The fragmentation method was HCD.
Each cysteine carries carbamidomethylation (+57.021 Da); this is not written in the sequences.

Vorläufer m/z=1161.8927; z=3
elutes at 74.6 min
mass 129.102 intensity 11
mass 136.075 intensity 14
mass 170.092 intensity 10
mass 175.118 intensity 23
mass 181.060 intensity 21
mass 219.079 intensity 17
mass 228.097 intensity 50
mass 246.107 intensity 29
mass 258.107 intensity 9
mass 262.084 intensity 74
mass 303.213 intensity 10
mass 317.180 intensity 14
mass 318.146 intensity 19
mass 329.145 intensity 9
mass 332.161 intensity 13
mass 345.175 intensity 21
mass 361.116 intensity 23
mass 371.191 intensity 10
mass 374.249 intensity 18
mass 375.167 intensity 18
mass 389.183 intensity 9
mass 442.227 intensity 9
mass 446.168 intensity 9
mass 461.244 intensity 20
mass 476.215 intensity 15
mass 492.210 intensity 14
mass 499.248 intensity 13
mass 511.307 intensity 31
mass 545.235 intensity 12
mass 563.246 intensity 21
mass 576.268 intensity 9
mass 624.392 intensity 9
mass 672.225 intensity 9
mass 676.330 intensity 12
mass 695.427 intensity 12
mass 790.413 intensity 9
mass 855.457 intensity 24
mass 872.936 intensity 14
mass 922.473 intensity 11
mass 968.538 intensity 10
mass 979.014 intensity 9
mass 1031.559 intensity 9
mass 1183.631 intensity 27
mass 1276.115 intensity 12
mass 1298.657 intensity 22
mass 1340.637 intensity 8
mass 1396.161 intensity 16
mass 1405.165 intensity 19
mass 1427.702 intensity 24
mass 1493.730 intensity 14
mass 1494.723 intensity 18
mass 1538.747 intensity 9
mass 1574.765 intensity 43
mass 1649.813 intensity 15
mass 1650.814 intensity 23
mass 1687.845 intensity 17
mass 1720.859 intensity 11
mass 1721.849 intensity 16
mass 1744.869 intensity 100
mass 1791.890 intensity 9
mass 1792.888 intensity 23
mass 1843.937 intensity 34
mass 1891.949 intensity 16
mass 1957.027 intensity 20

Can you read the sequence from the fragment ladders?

Charge 3+ and m/z 1161.8927 put the neutral mass of the precursor at 3482.656 Da.

y ions: C-terminus first, starting mass water plus a proton (19.018):
y1 175.118: +156.100 = R
y2 303.213: +128.095 = K
y3 374.249: +71.036 = A
y4 511.307: +137.058 = H
y5 624.392: +113.085 = L/I
y6 695.427: +71.035 = A
y7 855.457: +160.030 = C(+57.02)
y8 968.538: +113.081 = L/I
y10 1183.631: +215.093 = possibly N + T, or Q + S
y11 1298.657: +115.026 = D
y12 1427.702: +129.045 = E
y13 1574.765: +147.063 = F
y14 1687.845: +113.080 = L/I
y15 1744.869: +57.024 = G
y16 1843.937: +99.068 = V
y17 1957.027: +113.090 = L/I
Gap between the last y ion and the whole peptide (MH+): 1526.64 = unidentified residues

b ladder (N-terminus first), start = proton (1.007):
b? 246.107: +245.100 = possibly M + N
b? 345.175: +99.068 = V
b? 492.210: +147.035 = M(+15.99)
b? 563.246: +71.036 = A
b? 676.330: +113.084 = L/I

Joining the ladders at b 676.330 and y 1957.027: 851.31 = unidentified residues

These steps get as far as [gap 245.100]VM[Oxidation]AL[gap 851.31]LVGLFED[gap 215.093]LCALHAKR, leaving the gaps open. Read L as L or I.

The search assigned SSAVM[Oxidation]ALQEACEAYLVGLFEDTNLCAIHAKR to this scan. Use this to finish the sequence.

245.100: SSA, 245.101 by calculation
851.31: QEAC[Carbamidomethyl]EAY, 851.312 by calculation
215.093: TN, 215.091 by calculation
Total: 3482.663 Da calculated, 3482.656 Da from the precursor.

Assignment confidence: very high, 99%
Explained peaks:
136.075	imm. Y
175.118	y1
219.079	internal-M[Oxidation]A
228.097	b3-H2O
246.107	b3
258.107	internal-QE
303.213	y2
317.180	a4
318.146	internal-AVM[Oxidation]
329.145	internal-QEA
332.161	internal-M[Oxidation]AL
345.175	b4
361.116	internal-EAC
371.191	internal-LQE
374.249	y3
389.183	internal-AVM[Oxidation]A
442.227	internal-ALQE
492.210	b5
499.248	b6-CH4SO
511.307	y4
545.235	b6-H2O
563.246	b6
624.392	y5
676.330	b7
695.427	y6
855.457	y7
872.936	y15^2+
922.473	y16^2+
968.538	y8
979.014	y17^2+
1183.631	y10
1276.115	y22^2+
1298.657	y11
1340.637	y23^2+
1396.161	y24-NH3^2+
1427.702	y12
1574.765	y13
1687.845	y14
1744.869	y15
1843.937	y16
1957.027	y17